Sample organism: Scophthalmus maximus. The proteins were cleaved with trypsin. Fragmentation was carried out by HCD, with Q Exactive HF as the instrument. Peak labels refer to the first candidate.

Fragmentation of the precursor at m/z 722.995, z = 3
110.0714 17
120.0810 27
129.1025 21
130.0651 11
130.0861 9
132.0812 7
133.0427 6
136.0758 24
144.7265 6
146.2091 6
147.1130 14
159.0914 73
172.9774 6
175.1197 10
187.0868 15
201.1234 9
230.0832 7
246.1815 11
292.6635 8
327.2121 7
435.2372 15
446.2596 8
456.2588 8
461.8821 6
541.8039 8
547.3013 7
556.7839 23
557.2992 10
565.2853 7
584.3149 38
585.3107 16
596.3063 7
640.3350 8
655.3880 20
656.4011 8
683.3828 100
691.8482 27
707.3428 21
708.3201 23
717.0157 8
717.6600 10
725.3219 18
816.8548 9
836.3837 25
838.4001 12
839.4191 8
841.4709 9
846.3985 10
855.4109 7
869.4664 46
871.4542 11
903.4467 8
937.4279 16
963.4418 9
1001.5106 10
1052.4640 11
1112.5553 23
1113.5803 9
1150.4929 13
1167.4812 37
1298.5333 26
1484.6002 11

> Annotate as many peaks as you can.
147.11: y1 | 446.26: y4 | 547.30: y5 | 707.34: y6 | 836.38: y7 | 937.43: y8 | 1052.46: y9 | 1167.48: y10 | 1298.53: y11 | 1484.60: y12 | 327.21: b3 | 456.26: b4 | 584.31: b5 | 292.66: b5²⁺ | 683.38: b6 | 869.47: b7 | 435.24: b7²⁺ | 129.10: y1-H2O | 130.09: y1-NH3 | 655.39: a6 | 841.47: a7 | 133.04: imm(C(cam)) | 159.09: imm(W)

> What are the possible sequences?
{"RGLEQVWMDDTEC(cam)TGLEK": "confident, 99%"}

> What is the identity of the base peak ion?
m/z 683.3828 is labelled b6, which refers to the first 6 residues (RGLEQV), charge 1+.